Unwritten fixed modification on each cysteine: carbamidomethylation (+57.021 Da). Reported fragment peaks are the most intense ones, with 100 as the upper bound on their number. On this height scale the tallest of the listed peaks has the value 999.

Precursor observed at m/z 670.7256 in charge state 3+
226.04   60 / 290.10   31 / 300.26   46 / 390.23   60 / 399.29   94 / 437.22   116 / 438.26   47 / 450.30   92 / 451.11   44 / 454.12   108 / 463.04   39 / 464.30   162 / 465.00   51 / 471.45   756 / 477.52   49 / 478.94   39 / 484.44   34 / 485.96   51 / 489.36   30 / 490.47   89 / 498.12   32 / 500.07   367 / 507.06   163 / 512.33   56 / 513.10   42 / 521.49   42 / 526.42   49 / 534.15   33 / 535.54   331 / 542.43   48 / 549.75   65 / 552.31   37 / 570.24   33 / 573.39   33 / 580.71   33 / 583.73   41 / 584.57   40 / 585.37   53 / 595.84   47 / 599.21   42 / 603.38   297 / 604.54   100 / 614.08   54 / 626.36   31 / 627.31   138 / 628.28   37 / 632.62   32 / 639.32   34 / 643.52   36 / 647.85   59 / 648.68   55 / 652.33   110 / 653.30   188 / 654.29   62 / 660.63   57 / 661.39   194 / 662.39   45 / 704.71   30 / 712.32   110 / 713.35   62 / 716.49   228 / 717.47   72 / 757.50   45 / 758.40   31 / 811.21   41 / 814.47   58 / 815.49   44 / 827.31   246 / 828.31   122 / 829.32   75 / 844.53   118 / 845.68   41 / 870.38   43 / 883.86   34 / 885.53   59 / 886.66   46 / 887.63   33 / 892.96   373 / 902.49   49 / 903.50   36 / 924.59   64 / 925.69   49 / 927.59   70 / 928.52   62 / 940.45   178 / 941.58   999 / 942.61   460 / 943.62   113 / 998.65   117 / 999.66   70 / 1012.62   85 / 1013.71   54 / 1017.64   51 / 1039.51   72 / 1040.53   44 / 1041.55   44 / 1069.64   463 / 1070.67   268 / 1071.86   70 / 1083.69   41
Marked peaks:
y3	390.23
y4	489.36
y5	603.38
y6	716.49
y7	844.53
y8	941.58
y8(2+)	471.45
y9	1012.62
y9(2+)	507.06
y10	1083.69
y14(2+)	712.32
b7	757.50
b8	814.47
b9	927.59
b9(2+)	464.30
b10	998.65
b10(2+)	500.07
b11	1069.64
b11(2+)	535.54
b13(2+)	647.85
y5-H2O	585.37
b6-H2O	626.36
b6-NH3 or y12(2+)	627.31
y5 iso1	604.54
y6 iso1	717.47
y7 iso1	845.68
y8 iso1	942.61
b10 iso1	999.66
y9 iso1	1013.71
b11 iso1	1070.67
Candidates:
  YGLRPGIGLAAPQINVSKR (prob. 99%)
PTMs: none
Monoisotopic mass: 2009.1534 Da
Precursor mass error: +0.8 ppm
From protein: Peptide deformylase (def, A0A7V9Z562)
Taxon: Thermaerobacillus caldiproteolyticus
Precursor neutral mass: 2009.155 Da
Residues the ladder does not order: Y1-P5, G6-I7, S17-R19

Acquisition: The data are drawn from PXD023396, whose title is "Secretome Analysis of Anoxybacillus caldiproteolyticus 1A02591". Organism of origin: Thermaerobacillus caldiproteolyticus. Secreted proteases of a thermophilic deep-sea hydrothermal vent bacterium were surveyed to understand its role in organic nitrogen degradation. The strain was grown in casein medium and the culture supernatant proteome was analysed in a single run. Culture supernatant after 12 h at 55°C in casein medium; proteins precipitated with TCA/acetone, denatured in guanidine-HCl, reduced, alkylated, trypsin digested, ZipTip C18 desalted; LC-MS/MS on LTQ Orbitrap Elite. Sample details: strain: 1A02591; material: culture supernatant (secretome); medium: casein medium (0.3% casein, 0.2% yeast extract, artificial seawater, pH 7.5); time: 12 h growth at 55°C; extract: TCA/acetone precipitated proteins, trypsin digest; genome: JAEILW000000000. The peptides come from proteins digested with trypsin. MS/MS on LTQ Orbitrap Elite, fragmentation by CID. MS2 resolution: low (0.5 m/z tolerance).